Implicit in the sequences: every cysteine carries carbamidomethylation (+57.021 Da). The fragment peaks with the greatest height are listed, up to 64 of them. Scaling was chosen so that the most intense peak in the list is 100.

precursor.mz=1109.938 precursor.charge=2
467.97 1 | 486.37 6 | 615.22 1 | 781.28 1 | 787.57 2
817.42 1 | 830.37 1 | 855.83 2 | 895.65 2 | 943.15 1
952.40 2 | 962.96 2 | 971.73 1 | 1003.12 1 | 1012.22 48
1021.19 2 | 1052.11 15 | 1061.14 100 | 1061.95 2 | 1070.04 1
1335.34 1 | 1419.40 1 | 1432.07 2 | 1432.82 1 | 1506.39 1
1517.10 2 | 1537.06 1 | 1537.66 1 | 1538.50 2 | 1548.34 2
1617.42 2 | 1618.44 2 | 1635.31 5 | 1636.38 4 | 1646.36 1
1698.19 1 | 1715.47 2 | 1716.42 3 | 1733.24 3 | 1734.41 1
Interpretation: FALLQVDS[+79.9663]GS[+79.9663]GS[+79.9663]DSEPGKGK
Confidence: favoured
Other possibilities: FALLQVDS[+79.9663]GS[+79.9663]GSDS[+79.9663]EPGKGK (outside chance)
Precursor neutral mass: 2217.861 Da
Assignments for the leading candidate: y10-H3PO4 at 943.15, precursor-H3PO4^2+ at 1061.14, b14-H3PO4 at 1506.39, b13 at 1517.10, y15-H3PO4 at 1548.34, b15-H3PO4 at 1635.31, b15-H3PO4 isotope at 1636.38, b15-H2O at 1715.47, b15-NH3 at 1716.42, b15 at 1733.24, b15 isotope at 1734.41

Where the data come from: Biological source: Mus musculus. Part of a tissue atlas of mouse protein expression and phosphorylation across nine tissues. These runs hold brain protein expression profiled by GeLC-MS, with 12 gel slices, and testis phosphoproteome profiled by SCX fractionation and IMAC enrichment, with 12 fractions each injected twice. Digestion protease: trypsin. Tandem mass spectra were obtained on LTQ Orbitrap by means of CID fragmentation. Expect fragment mass errors of up to 0.5 m/z.